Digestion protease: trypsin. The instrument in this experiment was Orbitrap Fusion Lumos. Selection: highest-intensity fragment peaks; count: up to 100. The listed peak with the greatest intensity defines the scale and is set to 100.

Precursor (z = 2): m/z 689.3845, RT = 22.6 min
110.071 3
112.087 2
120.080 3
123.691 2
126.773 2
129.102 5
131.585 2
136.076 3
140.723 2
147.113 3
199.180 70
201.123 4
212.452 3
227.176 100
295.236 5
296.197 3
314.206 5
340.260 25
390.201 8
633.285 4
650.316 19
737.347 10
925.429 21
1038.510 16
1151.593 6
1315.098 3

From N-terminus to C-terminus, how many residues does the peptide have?
12 residues.

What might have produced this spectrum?
1) LLIISTSPYNEK, near certain

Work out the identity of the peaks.
m/z 129.10: y1-18
m/z 136.08: Imm-Y
m/z 147.11: y1
m/z 199.18: a2
m/z 201.12: IS internal
m/z 227.18: b2
m/z 296.20: IIS-18 internal
m/z 314.21: IIS internal
m/z 340.26: b3
m/z 390.20: y3
m/z 633.29: y5-17
m/z 650.32: y5
m/z 737.35: y6
m/z 925.43: y8
m/z 1038.51: y9
m/z 1151.59: y10

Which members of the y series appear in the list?
y1, y3, y5, y6, y8, y9 and y10.

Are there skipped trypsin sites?
None were missed.